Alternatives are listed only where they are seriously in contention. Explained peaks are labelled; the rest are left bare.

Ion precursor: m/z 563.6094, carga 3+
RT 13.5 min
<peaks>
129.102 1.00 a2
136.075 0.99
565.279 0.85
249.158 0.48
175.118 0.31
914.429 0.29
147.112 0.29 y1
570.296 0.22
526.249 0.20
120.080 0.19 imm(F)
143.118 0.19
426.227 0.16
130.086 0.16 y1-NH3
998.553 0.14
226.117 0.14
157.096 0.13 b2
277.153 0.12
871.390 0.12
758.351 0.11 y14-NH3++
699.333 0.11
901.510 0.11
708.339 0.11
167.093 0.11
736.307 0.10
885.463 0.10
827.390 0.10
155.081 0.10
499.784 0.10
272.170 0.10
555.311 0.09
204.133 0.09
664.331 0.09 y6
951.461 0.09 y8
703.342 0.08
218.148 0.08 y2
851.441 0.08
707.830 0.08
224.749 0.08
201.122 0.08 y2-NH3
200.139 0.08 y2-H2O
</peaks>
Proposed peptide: GVQGATSHC[Propionamide]LGQNFAK
Posterior probability: 0.40
Not ruled out: another sequence or form (confidence 0.60)

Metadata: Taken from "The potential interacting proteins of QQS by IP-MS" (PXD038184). Source species: Arabidopsis thaliana. Experimental condition: material: anthers; time: flower stage 12-15; extract: immunoprecipitate. The proteins had been digested by trypsin. Acquisition: HCD on LTQ.